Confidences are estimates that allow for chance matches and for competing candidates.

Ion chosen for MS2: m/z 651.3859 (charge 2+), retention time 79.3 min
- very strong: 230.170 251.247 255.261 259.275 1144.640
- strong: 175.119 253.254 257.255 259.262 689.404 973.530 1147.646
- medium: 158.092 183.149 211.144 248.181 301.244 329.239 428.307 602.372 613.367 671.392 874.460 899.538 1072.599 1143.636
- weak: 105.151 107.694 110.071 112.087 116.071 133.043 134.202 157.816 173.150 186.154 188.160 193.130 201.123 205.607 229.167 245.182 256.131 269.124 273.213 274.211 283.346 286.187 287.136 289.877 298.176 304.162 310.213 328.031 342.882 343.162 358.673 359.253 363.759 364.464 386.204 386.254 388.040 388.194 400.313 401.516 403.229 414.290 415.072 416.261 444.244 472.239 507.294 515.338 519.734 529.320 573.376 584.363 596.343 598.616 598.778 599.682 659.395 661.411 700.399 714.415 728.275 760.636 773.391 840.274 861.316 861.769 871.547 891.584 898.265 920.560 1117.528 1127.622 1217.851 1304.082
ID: [TMT6plex]-VVSSSPIVER, 0.99
Modified residues: a TMT 6/10/11-plex tag on the N-terminus
Calculated monoisotopic mass: 1300.7554 Da
Precursor error: +1.5 ppm
Cleavages seen: 8 of 9
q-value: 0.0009
Observed mass: 1300.757 Da
Peak labels: 230.170 is whole tag; 689.404 is b5; 175.119 is y1; 973.530 is y9; 671.392 is b5-H2O; 301.244 is a1; 329.239 is b1; 874.460 is y8; 602.372 is b4; 899.538 is b7; 428.307 is b2; 158.092 is y1-NH3; 613.367 is y5; 515.338 is b3; 700.399 is y6; 661.411 is a5; 310.213 is internal PIV; 386.204 is y3-NH3; 596.343 is y5-NH3; 287.136 is y2-NH3; 871.547 is a7; 304.162 is y2; 112.087 is imm(R-NH3); 584.363 is b4-H2O; 400.313 is a2; 403.229 is y3; 298.176 is internal SPI

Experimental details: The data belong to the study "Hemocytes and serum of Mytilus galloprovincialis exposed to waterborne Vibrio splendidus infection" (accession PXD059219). Species: Mytilus galloprovincialis. Experimental condition: run type: fraction series; material: hemocytes; tmt mix: 5 control and 5 Vibrio splendidus infected pools; fraction: high pH fraction 4. Digestion enzyme: trypsin. Mass spectrometer used: LTQ Orbitrap Elite.